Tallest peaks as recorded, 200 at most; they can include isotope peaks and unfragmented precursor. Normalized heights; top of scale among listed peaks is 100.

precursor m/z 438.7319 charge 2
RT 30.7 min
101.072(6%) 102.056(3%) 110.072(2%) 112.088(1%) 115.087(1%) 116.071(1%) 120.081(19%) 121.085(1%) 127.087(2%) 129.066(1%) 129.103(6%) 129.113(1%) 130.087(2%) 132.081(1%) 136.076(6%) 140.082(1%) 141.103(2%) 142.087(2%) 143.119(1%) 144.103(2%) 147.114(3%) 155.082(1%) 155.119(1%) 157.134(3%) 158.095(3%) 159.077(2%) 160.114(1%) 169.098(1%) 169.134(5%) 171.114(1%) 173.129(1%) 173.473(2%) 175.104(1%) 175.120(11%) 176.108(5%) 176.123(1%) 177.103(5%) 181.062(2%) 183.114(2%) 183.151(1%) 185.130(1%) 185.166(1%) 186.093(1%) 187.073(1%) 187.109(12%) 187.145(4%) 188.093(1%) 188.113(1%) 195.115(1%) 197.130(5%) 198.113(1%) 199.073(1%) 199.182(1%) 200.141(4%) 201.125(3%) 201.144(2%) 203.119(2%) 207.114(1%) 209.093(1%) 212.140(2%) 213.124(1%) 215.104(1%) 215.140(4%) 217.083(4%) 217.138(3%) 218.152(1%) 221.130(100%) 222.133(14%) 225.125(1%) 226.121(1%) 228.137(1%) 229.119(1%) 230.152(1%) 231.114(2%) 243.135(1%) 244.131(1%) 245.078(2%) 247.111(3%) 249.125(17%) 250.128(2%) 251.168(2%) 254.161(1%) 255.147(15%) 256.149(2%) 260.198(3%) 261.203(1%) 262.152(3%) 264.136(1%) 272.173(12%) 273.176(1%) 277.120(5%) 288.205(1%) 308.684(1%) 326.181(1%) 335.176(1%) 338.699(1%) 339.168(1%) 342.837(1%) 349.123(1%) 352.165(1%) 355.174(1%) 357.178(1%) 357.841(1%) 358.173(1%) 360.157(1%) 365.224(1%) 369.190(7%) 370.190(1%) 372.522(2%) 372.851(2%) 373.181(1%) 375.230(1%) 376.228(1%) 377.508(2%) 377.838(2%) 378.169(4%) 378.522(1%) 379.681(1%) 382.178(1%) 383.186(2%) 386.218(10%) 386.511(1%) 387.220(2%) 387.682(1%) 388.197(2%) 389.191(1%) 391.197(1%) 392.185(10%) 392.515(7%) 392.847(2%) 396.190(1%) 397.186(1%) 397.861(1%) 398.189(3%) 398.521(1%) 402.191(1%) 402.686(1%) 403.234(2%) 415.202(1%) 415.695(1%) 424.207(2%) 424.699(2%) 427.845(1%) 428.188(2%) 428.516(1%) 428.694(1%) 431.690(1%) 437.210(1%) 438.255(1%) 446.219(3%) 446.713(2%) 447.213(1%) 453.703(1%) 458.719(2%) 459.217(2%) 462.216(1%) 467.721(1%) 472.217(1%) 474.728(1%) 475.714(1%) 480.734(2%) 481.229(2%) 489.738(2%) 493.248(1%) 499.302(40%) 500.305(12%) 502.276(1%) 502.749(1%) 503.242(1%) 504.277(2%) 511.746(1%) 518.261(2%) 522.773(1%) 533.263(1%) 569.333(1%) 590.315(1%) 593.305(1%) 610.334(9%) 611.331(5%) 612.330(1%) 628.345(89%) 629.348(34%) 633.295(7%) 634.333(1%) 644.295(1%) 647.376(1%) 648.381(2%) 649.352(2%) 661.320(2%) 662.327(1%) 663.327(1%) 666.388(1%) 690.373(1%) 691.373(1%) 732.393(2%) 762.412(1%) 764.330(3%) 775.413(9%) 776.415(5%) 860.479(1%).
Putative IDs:
1. TFEINPR	almost certain, 99%
Neutral mass: 875.449 Da
Matched peaks: 102.056 (imm(E)), 112.088 (imm(R-NH3)), 120.081 (imm(F)), 121.085 (imm(F) isotope), 129.113 (imm(R)), 158.095 (y1-NH3), 175.120 (y1), 176.123 (y1 isotope), 200.141 (int. IN-CO), 215.140 (int. EI-CO), 221.130 (a2), 222.133 (a2 isotope), 225.125 (int. EI-H2O), 228.137 (int. IN), 231.114 (b2-H2O), 243.135 (int. EI), 249.125 (b2), 250.128 (b2 isotope), 254.161 (y2-H2O), 255.147 (y2-NH3), 256.149 (y2-NH3 isotope), 272.173 (y2), 273.176 (y2 isotope), 277.120 (int. FE), 339.168 (int. EIN-H2O), 357.178 (int. EIN), 360.157 (b3-H2O), 369.190 (y3-NH3), 370.190 (y3-NH3 isotope), 378.169 (b3), 386.218 (y3), 387.220 (y3 isotope), 499.302 (y4), 500.305 (y4 isotope), 610.334 (y5-H2O), 628.345 (y5), 629.348 (y5 isotope), 775.413 (y6), 776.415 (y6 isotope)

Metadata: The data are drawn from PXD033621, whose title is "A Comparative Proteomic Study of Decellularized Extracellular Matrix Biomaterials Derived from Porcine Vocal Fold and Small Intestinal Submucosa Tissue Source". Species: Sus scrofa. Vocal fold dECM made by NaCl lysis, nuclease and isopropanol washes, then cryomilling. Lysates run as a single stacking gel band, reduced with DTT, alkylated with iodoacetic acid, trypsin digested. Nano-LC C18 3 h gradient, Orbitrap Fusion, HCD top speed. The sample: material: vocal fold; treatment: decellularized. Proteins were proteolysed with trypsin. Measured on Orbitrap Fusion.